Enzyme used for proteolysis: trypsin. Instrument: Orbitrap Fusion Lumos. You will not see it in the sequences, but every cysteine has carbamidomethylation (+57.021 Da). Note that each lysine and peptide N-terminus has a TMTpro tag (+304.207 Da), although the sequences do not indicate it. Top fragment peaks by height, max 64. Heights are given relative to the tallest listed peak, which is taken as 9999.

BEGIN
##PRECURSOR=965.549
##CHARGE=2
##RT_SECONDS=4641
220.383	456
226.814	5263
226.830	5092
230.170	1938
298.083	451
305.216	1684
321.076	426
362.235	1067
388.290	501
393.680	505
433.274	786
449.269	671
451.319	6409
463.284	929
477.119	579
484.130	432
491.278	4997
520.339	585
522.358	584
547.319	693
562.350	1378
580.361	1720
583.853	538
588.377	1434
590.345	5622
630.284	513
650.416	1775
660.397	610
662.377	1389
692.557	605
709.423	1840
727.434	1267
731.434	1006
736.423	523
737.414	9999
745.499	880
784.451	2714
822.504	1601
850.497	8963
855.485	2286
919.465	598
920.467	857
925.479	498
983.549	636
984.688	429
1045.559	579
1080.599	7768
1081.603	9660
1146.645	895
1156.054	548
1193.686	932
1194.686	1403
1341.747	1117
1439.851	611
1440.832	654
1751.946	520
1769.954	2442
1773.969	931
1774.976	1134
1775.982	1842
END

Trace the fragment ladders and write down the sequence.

The precursor is at m/z 965.549, its charge is 2+, and its neutral mass is 1929.083 Da.

The y-ion series, read from the C-terminus, with a start of 19.018 (water plus a proton):
y1 451.319: +432.301 = K(+304.21)
y2 580.361: +129.042 = E
y3 727.434: +147.073 = F
y4 784.451: +57.017 = G
y5 855.485: +71.034 = A
y6 983.549: +128.064 = Q
y7 1080.599: +97.050 = P
y8 1193.686: +113.087 = L/I
Subtract the last y ion from the whole peptide (MH+): 736.40 = residues left unassigned

b ions in order from the N-terminus, measured from a proton (1.007):
b1 362.235: +361.228 = G with the terminal +304.21
b2 491.278: +129.043 = E
b3 590.345: +99.067 = V
b4 737.414: +147.069 = F
b5 850.497: +113.083 = L/I
b ion 1146.645: +296.148 = residues left unassigned

The peptide matched here is GEVFLPQAGFEK; its mass is calculated as 1929.086 Da. The mass differences alone cannot distinguish L from I.

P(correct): 0.99
Assigned peaks: 451.319 is y1; 580.361 is y2; 727.434 is y3; 784.451 is y4; 855.485 is y5; 983.549 is y6; 1080.599 is y7; 1193.686 is y8; 362.235 is b1; 491.278 is b2; 590.345 is b3; 737.414 is b4; 850.497 is b5; 1146.645 is b8; 709.423 is y3-18; 463.284 is a2; 562.350 is a3; 822.504 is a5; 630.284 is internal-PQAGFE; 305.216 is cleaved tag; 1081.603 is y7+i